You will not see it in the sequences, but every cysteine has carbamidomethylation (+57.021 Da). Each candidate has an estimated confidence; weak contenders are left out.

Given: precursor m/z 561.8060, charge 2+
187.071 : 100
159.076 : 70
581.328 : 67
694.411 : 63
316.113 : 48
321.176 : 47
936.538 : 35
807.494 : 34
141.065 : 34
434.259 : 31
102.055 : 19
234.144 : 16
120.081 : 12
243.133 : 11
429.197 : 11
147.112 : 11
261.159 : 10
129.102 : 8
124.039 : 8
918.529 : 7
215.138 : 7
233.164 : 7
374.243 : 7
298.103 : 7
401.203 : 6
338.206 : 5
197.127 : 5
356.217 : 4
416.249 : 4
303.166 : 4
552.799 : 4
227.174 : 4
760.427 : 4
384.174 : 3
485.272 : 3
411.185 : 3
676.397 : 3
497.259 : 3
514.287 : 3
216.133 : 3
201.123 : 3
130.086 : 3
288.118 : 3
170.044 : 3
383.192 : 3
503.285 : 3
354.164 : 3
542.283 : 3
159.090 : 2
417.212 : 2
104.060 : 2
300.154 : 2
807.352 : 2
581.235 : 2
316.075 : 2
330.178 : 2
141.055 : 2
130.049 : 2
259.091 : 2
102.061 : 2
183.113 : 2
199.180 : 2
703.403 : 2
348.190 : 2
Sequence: GEELLFLSSK - almost certain
Mods: none
Monoisotopic mass: 1121.5968 Da
Precursor error: +0.5 ppm
Share of listed intensity explained: 88%
Bond coverage: 8 of 9
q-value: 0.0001
Measured neutral mass: 1121.597 Da
Peak identities:
187.071 : 100 = b2
159.076 : 70 = a2
581.328 : 67 = y5
694.411 : 63 = y6
316.113 : 48 = b3
321.176 : 47 = y3
936.538 : 35 = y8
807.494 : 34 = y7
141.065 : 34 = ?
434.259 : 31 = y4
102.055 : 19 = E immonium
234.144 : 16 = y2
120.081 : 12 = F immonium
243.133 : 11 = internal EL
429.197 : 11 = b4
147.112 : 11 = y1
261.159 : 10 = internal LF
129.102 : 8 = y1-H2O
124.039 : 8 = ?
918.529 : 7 = y8-H2O
215.138 : 7 = internal EL-CO
233.164 : 7 = internal LF-CO
374.243 : 7 = internal LLF
298.103 : 7 = b3-H2O
401.203 : 6 = a4
338.206 : 5 = internal ELL-H2O
197.127 : 5 = ?
356.217 : 4 = internal ELL
416.249 : 4 = y4-H2O
303.166 : 4 = y3-H2O
552.799 : 4 = p-H2O^2+
227.174 : 4 = internal LL
760.427 : 4 = ?
384.174 : 3 = ?
485.272 : 3 = ?
411.185 : 3 = b4-H2O
676.397 : 3 = y6-H2O
497.259 : 3 = ?
514.287 : 3 = a5
216.133 : 3 = y2-H2O
201.123 : 3 = internal LS
130.086 : 3 = y1-NH3
288.118 : 3 = a3
170.044 : 3 = ?
383.192 : 3 = ?
503.285 : 3 = internal ELLF
354.164 : 3 = ?
542.283 : 3 = b5
159.090 : 2 = ?
417.212 : 2 = ?
104.060 : 2 = ?
300.154 : 2 = ?
807.352 : 2 = ?
581.235 : 2 = ?
316.075 : 2 = ?
330.178 : 2 = internal FLS-H2O
141.055 : 2 = ?
130.049 : 2 = ?
259.091 : 2 = internal EE
102.061 : 2 = ?
183.113 : 2 = internal LS-H2O
199.180 : 2 = internal LL-CO
703.403 : 2 = ?
348.190 : 2 = internal FLS

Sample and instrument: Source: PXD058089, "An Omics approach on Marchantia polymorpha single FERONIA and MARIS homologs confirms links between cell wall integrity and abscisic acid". The sample under study is from Marchantia polymorpha. The sample: run type: fraction series; material: thallus with rhizoids; pooled conditions: Tak-1, Tak-2, Mpfer-1, Mpmri-1; extract: strong cation exchange fractionation; fraction: SCX fraction 6. Digestion enzyme: trypsin. Instrument: Q Exactive Plus; fragmentation: HCD.